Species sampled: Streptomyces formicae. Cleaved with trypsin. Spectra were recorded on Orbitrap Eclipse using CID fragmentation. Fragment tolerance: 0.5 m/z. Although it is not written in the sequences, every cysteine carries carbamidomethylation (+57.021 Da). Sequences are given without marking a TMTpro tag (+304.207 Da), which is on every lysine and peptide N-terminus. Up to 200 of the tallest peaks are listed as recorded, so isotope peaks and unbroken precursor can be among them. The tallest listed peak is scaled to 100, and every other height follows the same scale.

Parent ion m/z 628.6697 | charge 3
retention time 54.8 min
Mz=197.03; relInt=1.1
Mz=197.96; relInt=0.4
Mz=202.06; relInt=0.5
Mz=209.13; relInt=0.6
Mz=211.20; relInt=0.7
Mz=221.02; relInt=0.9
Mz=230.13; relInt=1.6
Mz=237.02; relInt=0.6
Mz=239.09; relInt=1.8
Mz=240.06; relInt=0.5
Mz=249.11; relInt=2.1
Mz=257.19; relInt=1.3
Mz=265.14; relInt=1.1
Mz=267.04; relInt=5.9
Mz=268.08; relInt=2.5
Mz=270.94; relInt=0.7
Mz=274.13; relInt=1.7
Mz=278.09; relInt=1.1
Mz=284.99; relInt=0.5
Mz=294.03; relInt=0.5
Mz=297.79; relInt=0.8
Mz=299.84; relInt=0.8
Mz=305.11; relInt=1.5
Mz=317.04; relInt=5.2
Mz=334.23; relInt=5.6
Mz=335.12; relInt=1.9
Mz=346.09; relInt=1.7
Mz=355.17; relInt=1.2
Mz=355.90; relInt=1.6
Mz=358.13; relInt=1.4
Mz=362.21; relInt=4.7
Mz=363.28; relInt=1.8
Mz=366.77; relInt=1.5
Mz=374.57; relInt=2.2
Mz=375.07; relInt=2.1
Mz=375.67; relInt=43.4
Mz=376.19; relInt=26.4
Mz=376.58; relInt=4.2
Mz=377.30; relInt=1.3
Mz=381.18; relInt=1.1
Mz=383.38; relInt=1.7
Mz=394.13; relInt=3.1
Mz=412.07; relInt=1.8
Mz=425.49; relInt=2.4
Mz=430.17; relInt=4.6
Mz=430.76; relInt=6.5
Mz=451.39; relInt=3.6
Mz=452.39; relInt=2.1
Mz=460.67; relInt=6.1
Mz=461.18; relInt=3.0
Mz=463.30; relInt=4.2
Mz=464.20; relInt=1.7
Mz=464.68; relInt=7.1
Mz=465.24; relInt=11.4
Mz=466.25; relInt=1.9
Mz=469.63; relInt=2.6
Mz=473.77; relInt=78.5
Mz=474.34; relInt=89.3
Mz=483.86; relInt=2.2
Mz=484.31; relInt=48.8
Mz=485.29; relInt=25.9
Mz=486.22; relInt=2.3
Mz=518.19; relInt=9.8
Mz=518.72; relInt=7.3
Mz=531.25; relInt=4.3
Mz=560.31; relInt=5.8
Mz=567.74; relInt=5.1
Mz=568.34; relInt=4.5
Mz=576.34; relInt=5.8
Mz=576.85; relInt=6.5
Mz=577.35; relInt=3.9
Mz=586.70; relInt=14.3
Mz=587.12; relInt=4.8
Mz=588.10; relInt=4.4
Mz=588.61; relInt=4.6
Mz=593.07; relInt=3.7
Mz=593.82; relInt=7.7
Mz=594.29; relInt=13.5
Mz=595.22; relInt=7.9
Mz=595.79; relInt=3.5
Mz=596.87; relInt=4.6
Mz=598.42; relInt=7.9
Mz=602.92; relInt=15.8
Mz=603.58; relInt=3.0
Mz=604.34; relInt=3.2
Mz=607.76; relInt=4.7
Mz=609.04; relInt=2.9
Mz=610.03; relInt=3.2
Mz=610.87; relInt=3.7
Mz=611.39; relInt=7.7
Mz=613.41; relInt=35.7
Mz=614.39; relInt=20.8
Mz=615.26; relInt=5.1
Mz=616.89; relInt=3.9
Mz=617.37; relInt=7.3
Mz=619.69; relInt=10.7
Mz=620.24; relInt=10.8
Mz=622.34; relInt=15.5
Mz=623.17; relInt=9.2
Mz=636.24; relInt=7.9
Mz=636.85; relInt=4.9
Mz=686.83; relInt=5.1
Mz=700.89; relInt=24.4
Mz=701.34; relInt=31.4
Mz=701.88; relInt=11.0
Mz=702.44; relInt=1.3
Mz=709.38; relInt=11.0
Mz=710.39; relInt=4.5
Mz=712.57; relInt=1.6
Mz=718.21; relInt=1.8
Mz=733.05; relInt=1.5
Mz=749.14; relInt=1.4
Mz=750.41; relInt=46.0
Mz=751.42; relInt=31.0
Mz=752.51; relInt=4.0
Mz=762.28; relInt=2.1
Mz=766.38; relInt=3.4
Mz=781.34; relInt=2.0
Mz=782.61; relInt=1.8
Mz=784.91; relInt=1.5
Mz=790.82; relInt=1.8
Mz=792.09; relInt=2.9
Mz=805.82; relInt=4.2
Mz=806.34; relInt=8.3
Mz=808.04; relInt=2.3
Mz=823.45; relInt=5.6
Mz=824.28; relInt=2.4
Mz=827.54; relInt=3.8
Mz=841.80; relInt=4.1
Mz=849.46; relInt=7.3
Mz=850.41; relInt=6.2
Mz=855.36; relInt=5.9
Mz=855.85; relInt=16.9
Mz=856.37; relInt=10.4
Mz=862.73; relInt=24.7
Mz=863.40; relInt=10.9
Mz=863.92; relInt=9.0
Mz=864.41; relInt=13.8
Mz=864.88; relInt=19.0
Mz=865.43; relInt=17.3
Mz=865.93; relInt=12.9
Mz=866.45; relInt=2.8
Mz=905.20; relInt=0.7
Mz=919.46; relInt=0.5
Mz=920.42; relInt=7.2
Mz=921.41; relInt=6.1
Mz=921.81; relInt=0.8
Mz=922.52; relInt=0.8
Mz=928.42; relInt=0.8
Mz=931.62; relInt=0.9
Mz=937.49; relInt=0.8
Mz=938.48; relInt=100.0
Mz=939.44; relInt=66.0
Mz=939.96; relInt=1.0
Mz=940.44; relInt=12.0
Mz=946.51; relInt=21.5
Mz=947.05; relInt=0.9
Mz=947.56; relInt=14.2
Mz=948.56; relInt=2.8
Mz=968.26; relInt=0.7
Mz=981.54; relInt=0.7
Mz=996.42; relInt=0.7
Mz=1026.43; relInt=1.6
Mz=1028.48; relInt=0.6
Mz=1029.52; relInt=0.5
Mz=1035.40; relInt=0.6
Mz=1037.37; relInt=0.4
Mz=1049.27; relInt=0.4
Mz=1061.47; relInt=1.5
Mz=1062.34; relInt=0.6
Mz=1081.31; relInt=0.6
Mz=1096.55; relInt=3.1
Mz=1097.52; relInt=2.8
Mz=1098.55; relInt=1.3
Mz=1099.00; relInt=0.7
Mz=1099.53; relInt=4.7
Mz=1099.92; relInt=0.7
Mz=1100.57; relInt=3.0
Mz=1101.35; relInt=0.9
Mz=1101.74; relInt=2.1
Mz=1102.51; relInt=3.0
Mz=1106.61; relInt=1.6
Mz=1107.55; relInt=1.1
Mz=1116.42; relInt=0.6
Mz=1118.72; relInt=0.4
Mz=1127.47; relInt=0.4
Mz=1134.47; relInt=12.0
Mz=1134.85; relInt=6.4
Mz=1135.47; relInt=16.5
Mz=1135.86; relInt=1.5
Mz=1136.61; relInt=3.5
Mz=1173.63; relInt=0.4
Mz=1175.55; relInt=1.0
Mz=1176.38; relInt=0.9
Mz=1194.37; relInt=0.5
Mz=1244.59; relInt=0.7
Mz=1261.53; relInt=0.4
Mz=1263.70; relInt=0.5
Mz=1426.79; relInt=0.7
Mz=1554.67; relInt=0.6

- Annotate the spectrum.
  a1: 334.23
b1: 362.21
y6++: 375.67
y8-NH3++ or y8-H2O++: 465.24
y8++: 473.77
y4: 484.31
b8++: 518.19
y9++: 531.25
b9++: 567.74
a3: 594.29
b3-H2O: 604.34
y5: 613.41
b3: 622.34
b11++: 701.34
b4: 709.38
b4 M+1: 710.39
y6: 750.41
b5: 766.38
b6: 823.45
b6 M+1: 824.28
y7: 849.46
b14++: 855.85
b7-H2O: 920.42
b7: 938.48
b7 M+1: 939.44
y8: 946.51
b9: 1134.47

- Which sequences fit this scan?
  GPYSGGDPVHEPIVR
Confidence: 99%